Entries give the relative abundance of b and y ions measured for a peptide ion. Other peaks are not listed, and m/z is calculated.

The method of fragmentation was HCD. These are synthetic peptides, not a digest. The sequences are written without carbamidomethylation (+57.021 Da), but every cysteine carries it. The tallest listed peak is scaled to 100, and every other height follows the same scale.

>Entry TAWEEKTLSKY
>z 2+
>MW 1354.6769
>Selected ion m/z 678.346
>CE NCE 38
m/z	norm. int. [%]	label
173.092	100.0	b2
182.081	80.9	y1
310.176	83.0	y2
359.171	42.6	b3
397.208	44.7	y3
510.292	23.4	y4
592.303	34.0	y9++
611.340	40.4	y5
739.435	42.6	y6
846.399	21.3	b7
868.477	51.1	y7
997.520	57.5	y8
1183.599	36.2	y9

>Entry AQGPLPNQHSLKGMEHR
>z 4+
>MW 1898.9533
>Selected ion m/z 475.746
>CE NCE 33
m/z	norm. int. [%]	label
175.119	19.0	y1
200.103	24.0	b2
257.124	5.0	b3
312.178	21.0	y2
315.145	3.0	y5++
379.192	4.0	y6++
441.220	6.0	y3
467.261	1.0	b5
478.574	35.0	y12+++
479.250	13.0	y8++
516.268	2.0	y13+++
530.268	5.0	b15+++
547.780	10.0	y9++
572.261	4.0	y4
611.809	5.0	y10++
629.282	30.0	y5
668.831	18.0	y11++
717.357	100.0	y12++
757.377	14.0	y6
773.899	12.0	y13++
806.416	2.0	b8
870.461	8.0	y7
957.493	15.0	y8
1094.552	9.0	y9

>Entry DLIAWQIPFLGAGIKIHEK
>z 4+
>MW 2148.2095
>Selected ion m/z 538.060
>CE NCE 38
m/z	norm. int. [%]	label
147.113	14.0	y1
229.118	100.0	b2
276.155	25.0	y2
327.700	1.0	y5++
342.202	84.0	b3
412.753	5.0	y7++
437.259	15.0	y12+++
448.272	8.0	y8++
476.782	31.0	y9++
526.298	37.0	y4
533.324	48.0	y10++
599.319	25.0	b5
606.859	34.0	y11++
654.393	35.0	y5
655.385	93.0	y12++
711.927	8.0	y13++
727.377	12.0	b6
767.477	13.0	y6
824.499	39.0	y7
895.536	16.0	y8
937.538	11.0	b17++
952.557	91.0	y9
1065.641	54.0	y10
1212.710	17.0	y11
1309.763	15.0	y12

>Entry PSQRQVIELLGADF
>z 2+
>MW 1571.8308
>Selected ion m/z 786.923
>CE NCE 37
m/z	norm. int. [%]	label
166.086	32.0	y1
185.092	4.0	b2
281.113	45.0	y2
313.151	2.0	b3
352.150	2.0	y3
405.235	27.0	b7++
409.172	3.0	y4
469.252	13.0	b4
469.756	100.0	b8++
522.256	4.0	y5
526.298	29.0	b9++
582.840	1.0	b10++
597.310	14.0	b5
696.379	33.0	b6
809.463	24.0	b7
938.505	98.0	b8
1051.589	40.0	b9
1164.674	11.0	b10
1221.695	9.0	b11
1292.732	4.0	b12
1407.759	5.0	b13

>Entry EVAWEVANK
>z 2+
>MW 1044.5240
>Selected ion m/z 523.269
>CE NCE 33
m/z	norm. int. [%]	label
147.113	13.0	y1
229.118	41.0	b2
261.156	44.0	y2
300.155	11.0	b3
332.193	64.0	y3
373.695	8.0	y6++
431.261	61.0	y4
486.235	17.0	b4
560.304	100.0	y5
615.277	2.0	b5
746.383	48.0	y6
817.420	67.0	y7
916.489	2.0	y8

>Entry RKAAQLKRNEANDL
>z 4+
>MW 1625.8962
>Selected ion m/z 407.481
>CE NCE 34
m/z	norm. int. [%]	label
132.102	65.6	y1
247.129	21.1	y2
278.172	7.8	b5++
285.203	6.7	b2
334.714	7.8	b6++
356.225	14.4	b9+++
399.239	57.8	b10+++
422.918	80.0	b11+++
427.278	24.4	b4
460.932	70.0	b12+++
476.812	8.9	b8++
499.274	100.0	b13+++
533.833	13.3	b9++
555.336	38.9	b5
598.355	58.9	b10++
633.873	66.7	b11++
668.420	18.9	b6
690.895	57.8	b12++

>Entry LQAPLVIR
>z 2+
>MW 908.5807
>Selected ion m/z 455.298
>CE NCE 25
m/z	norm. int. [%]	label
175.119	2.0	y1
242.150	55.0	b2
288.203	3.0	y2
299.208	9.0	y5++
313.187	18.0	b3
334.726	3.0	y6++
387.271	2.0	y3
398.756	3.0	y7++
500.355	2.0	y4
597.408	64.0	y5
668.445	100.0	y6
796.504	7.0	y7

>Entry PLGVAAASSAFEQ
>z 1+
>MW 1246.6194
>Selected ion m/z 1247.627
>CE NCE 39
m/z	norm. int. [%]	label
211.144	41.0	b2
268.166	100.0	b3
367.234	45.0	b4
438.271	26.0	b5
509.308	16.0	b6
580.345	5.0	b7

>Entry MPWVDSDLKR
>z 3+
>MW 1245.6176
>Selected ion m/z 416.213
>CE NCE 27
m/z	norm. int. [%]	label
175.119	13.6	y1
208.653	67.9	y3++
229.101	4.9	b2
266.166	2.5	y4++
303.214	17.3	y2
309.682	37.0	y5++
367.196	9.9	y6++
415.180	6.2	b3
416.298	17.3	y3
416.730	27.2	y7++
509.769	46.9	y8++
514.248	1.2	b4
531.325	6.2	y4
558.296	100.0	y9++
618.357	21.0	y5
629.275	2.5	b5
733.384	54.3	y6
831.334	4.9	b7
832.452	60.5	y7
1018.532	17.3	y8

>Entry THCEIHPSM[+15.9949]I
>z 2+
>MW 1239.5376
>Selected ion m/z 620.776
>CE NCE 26
m/z	norm. int. [%]	label
239.114	73.0	b2
279.137	14.0	y2
366.169	10.0	y3
399.145	13.0	b3
463.222	89.0	y4
528.187	9.0	b4
555.229	21.0	b9++
570.252	32.0	y9++
600.281	18.0	y5
641.271	23.0	b5
778.330	67.0	b6
1002.438	100.0	y8